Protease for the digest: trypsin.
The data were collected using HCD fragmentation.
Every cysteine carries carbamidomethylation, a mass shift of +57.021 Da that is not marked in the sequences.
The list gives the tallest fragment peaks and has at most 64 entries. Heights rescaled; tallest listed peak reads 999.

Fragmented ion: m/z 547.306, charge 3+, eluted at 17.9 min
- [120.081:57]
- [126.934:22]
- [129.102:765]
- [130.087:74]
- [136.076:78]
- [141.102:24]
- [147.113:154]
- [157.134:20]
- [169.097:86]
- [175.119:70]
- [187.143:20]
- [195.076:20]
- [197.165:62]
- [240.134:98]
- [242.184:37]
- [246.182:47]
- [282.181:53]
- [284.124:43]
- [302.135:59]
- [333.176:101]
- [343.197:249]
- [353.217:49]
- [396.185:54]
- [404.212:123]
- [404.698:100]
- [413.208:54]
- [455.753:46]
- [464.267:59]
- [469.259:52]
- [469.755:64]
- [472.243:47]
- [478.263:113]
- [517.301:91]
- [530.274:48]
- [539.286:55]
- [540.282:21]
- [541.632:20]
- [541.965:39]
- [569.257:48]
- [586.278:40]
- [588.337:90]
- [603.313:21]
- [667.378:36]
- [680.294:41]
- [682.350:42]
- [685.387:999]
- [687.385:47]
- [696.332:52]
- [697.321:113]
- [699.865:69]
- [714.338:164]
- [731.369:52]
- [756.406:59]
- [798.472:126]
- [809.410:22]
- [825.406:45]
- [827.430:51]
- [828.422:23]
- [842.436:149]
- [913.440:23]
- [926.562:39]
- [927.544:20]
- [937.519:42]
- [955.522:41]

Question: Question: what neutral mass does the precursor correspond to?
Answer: 1638.896 Da, the result of (m/z minus 1.00728) times 3.

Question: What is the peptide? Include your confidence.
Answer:
1. KIDDNQKIPALAGEK 99%

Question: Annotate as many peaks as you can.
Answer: y1 (147.113), y3 (333.176), y4 (404.212), y5 (517.301), y6 (588.337), y7 (685.387), y7++ (343.197), y8 (798.472), y9 (926.562), y13++ (699.865), y14++ (756.406), b2 (242.184), b4 (472.243), b5 (586.278), b6 (714.338), b7 (842.436), b8 (955.522), b8++ (478.263), y1-H2O (129.102), y1-NH3 (130.087), y7-H2O (667.378), b5-NH3 (569.257), b6-H2O (696.332), b6-NH3 (697.321), b7-NH3 (825.406), b7-NH3++ (413.208), b8-H2O (937.519), b8-H2O++ (469.259), b8-NH3++ (469.755), prec-NH3+++ (541.632), int PA-CO (141.102), int PA (169.097), int IPA (282.181), int PALA (353.217), int PALAGE (539.286)